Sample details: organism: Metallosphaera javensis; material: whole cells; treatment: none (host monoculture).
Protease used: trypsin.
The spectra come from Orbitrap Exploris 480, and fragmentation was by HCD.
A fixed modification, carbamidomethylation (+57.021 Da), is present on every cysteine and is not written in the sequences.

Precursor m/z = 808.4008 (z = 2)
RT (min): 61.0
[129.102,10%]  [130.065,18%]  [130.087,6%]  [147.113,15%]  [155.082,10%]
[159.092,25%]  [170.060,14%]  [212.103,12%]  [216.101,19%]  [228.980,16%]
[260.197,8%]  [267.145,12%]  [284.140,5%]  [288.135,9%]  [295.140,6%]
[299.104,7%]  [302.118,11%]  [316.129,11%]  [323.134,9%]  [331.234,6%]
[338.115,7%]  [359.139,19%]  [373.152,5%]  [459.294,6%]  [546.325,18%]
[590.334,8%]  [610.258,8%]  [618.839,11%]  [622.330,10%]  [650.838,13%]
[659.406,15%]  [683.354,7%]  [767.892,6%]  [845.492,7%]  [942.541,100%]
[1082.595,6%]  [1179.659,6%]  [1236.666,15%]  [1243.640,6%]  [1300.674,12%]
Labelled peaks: y1 +K (147.113), y2 +L (260.197), y3 +A (331.234), y4 +Q (459.294), y5 +S (546.325), y6 +L (659.406), y7 +W (845.492), y8 +P (942.541), y11 +PGM[Oxidation] (1243.640), y11++ (622.330), y12 +G (1300.674), y12++ (650.838), b2 +WE (316.129), b3 +G (373.152), y1-H2O (129.102), y1-NH3 (130.087), y10-CH4SO (1082.595), y11-CH4SO (1179.659), y11-CH4SO++ (590.334), y12-CH4SO++ (618.839), a2 (288.135), int(GP) (155.082), int(GPG) (212.103), int(PW) (284.140), int(PGM[Oxidation]) (302.118), int(GPGM[Oxidation]) (359.139), int(PWLSQA) (683.354), imm. W (159.092)
Top candidate: WEGPGM[Oxidation]PWLSQALK, secure, 99%
Calculated monoisotopic mass: 1614.7864 Da | Mass error: +0.4 ppm | Intensity explained: 73% | Bond coverage: 10 of 13 | Precursor neutral mass: 1614.787 Da